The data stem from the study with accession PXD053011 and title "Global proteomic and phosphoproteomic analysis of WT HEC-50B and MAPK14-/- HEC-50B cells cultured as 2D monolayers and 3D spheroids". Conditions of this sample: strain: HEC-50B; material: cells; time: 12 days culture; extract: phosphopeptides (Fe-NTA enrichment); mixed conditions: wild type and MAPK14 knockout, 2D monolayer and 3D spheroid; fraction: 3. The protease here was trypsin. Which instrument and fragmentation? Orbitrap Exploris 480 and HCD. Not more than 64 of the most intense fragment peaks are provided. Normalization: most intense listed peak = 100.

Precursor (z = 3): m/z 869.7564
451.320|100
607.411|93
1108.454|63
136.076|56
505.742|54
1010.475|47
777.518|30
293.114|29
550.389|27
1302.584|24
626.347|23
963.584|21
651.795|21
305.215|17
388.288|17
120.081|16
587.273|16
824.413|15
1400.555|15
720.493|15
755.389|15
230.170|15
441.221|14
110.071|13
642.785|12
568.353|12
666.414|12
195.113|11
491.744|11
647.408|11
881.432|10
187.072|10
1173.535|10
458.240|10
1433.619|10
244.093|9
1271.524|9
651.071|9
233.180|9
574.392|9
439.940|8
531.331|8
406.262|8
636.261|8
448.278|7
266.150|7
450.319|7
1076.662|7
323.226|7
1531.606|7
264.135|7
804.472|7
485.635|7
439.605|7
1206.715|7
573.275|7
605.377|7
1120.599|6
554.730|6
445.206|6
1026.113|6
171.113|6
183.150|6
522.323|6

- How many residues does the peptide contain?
  Length: 18 residues.

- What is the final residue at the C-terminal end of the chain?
  Lysine (K)

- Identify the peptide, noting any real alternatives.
  [TMTpro]-TGYES[Phospho]GEYEMLGEGLGVK[TMTpro] (0.99)

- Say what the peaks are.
  Y immonium: 136.076
internal LG: 171.113
internal GE: 187.072
internal GEG: 244.093
internal YE: 293.114
tag ion: 305.215
b1: 406.262
y1: 451.320
y2: 550.389
y3: 607.411
b3: 626.347
y4: 720.493
b4: 755.389
y5: 777.518
b5-H3PO4: 824.413
b6-H3PO4: 881.432
y7: 963.584
b7-H3PO4: 1010.475
y8: 1076.662
b7: 1108.454
b8-H3PO4: 1173.535
b8: 1271.524
b9-H3PO4: 1302.584
b9: 1400.555
b10-H3PO4: 1433.619
b10: 1531.606

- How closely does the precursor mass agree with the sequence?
  m/z (calc) = 869.7564; error = +0.1 ppm.

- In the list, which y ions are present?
  y1, y2, y3, y4, y5, y7 and y8.